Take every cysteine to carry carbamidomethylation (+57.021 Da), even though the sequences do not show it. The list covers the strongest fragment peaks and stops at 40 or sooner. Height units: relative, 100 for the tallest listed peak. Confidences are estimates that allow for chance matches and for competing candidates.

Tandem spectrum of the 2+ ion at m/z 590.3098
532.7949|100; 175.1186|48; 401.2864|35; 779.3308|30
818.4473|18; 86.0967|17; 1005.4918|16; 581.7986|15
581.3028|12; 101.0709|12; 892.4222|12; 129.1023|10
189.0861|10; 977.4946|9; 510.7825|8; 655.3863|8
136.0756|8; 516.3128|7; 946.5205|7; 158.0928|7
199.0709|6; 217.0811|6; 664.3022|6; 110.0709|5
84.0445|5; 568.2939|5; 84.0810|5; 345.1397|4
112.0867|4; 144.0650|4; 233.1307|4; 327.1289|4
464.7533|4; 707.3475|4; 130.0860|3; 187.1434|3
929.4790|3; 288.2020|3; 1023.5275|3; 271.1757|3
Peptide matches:
#1 DTQYRDLLR, 99%
Modified residues: none
Mass error: +0.6 ppm
Explained intensity: 84%
Backbone bonds with an ion: 7 of 8
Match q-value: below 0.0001
Assignments:
y1: 175.1186
y2: 288.2020
y3: 401.2864
y4: 516.3128
y8(2+): 532.7949
b2: 217.0811
b3: 345.1397
b5: 664.3022
b6: 779.3308
b7: 892.4222
b8: 1005.4918
y1-NH3: 158.0928
y2-NH3: 271.1757
y5-NH3: 655.3863
y6-NH3: 818.4473
b2-H2O: 199.0709
b3-H2O: 327.1289
a2: 189.0861
precursor-H2O(2+): 581.3028
precursor-NH3(2+): 581.7986
immonium Q-NH3: 84.0445
immonium L/I: 86.0967
immonium Q: 101.0709
immonium R-NH3: 112.0867
immonium Y: 136.0756

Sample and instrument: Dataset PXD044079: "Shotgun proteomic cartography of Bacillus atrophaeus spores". Organism(s): Bacillus atrophaeus ATCC 9372. Experimental condition: strain: ATCC 9372; material: spores; extract: SDS-PAGE single band, trypsin digest. The digest was prepared with trypsin. Data were collected on Q Exactive HF.